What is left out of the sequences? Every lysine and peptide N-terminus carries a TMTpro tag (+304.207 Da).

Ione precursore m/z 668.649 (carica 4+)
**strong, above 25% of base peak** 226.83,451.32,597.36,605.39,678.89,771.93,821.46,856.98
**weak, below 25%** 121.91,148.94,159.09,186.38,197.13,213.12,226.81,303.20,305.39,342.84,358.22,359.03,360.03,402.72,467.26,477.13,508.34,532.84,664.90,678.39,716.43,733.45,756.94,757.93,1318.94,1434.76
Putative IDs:
  GKGNVEYWVALIQPGK	0.99
Calculated monoisotopic mass: 2670.5679 Da | Matched intensity: 62% | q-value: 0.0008 | Observed mass: 2670.567 Da | Order taken from the database: G1-V5
Peak annotations: 159.09: imm. W; 303.20: y3++; 451.32: y1; 508.34: y2; 532.84: b5++; 597.36: b6++; 605.39: y3; 678.89: b7++; 716.43: y4-NH3; 733.45: y4; 771.93: b8++; 821.46: b9++; 856.98: b10++

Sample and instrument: The peptides come from proteins digested with trypsin. Acquired on Orbitrap Fusion Lumos.